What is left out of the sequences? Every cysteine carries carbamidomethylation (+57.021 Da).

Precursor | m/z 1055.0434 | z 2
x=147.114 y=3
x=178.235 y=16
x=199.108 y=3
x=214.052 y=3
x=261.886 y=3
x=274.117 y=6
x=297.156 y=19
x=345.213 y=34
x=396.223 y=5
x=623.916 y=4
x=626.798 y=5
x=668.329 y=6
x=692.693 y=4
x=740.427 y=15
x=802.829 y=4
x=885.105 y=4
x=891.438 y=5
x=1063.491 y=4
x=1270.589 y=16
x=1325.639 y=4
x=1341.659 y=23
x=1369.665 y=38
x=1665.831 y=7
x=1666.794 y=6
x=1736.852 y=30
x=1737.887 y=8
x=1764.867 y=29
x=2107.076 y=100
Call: RIEQSGGYMFTVPAQVPTK (90%)
Mods: none
Error: -0.1 ppm
Explained intensity: 49%
Backbone bonds with an ion: 6 of 18
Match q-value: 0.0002
Interpreted peaks: [(147.11, "y1"), (345.21, "y3"), (740.43, "y7"), (891.44, "b8"), (1270.59, "b11"), (1369.67, "b12"), (1665.83, "b15"), (1764.87, "b16"), (626.80, "b11-H2O++"), (1341.66, "a12"), (297.16, "int. PAQ"), (396.22, "int. VPAQ")]

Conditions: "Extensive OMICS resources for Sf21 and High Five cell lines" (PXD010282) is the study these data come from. Species in the dataset: Spodoptera frugiperda and Trichoplusia ni. Conditions of this sample: strain: High Five; material: cells; extract: tryptic peptides, high pH reversed-phase prefractionated; method: MaxQuant Andromeda peak list, HCD FTMS. Digestion protease: trypsin. The software merged each recognised isotope cluster into one peak at charge 1.